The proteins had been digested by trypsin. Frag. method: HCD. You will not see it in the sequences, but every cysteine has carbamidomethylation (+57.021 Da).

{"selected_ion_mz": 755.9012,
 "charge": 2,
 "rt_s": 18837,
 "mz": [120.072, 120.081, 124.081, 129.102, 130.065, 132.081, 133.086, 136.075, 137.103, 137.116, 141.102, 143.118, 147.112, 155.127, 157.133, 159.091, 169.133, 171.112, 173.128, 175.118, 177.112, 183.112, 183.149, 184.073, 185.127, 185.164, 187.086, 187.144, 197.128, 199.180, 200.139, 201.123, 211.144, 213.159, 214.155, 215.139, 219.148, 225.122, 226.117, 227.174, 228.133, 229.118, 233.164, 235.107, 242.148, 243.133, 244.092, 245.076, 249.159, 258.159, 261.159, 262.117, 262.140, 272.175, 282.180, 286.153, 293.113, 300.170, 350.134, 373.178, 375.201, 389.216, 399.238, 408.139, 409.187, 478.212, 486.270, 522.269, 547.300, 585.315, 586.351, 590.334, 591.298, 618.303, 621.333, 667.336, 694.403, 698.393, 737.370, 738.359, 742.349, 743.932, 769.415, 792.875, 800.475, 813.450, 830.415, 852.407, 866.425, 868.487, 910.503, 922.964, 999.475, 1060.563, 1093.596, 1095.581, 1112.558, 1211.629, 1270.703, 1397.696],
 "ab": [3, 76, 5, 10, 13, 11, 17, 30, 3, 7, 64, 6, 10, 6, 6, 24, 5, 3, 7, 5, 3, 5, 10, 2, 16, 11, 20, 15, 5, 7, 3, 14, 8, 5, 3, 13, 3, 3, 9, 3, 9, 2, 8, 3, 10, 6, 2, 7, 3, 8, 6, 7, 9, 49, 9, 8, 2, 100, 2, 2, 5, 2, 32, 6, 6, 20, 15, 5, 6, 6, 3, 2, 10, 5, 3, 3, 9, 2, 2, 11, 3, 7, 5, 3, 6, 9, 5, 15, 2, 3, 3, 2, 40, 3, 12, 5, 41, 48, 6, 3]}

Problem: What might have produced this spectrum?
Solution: IWVIFNFLSEDK
Assignment confidence: confident, 99%

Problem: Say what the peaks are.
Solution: 147.112 is y1; 262.140 is y2; 478.212 is y4; 591.298 is y5; 738.359 is y6; 852.407 is y7; 999.475 is y8; 1112.558 is y9; 1211.629 is y10; 1397.696 is y11; 300.170 is b2; 399.238 is b3; 129.102 is y1-18; 272.175 is a2; 173.128 is internal LS-28; 183.112 is internal LS-18; 185.164 is internal VI-28; 201.123 is internal LS; 213.159 is internal VI; 233.164 is internal IF-28; 245.076 is internal ED; 258.159 is internal WV-28; 261.159 is internal IF; 262.117 is internal FN; 286.153 is internal WV; 375.201 is internal IFN; 409.187 is internal FNF; 522.269 is internal IFNF; 120.081 is immonium F; 159.091 is immonium W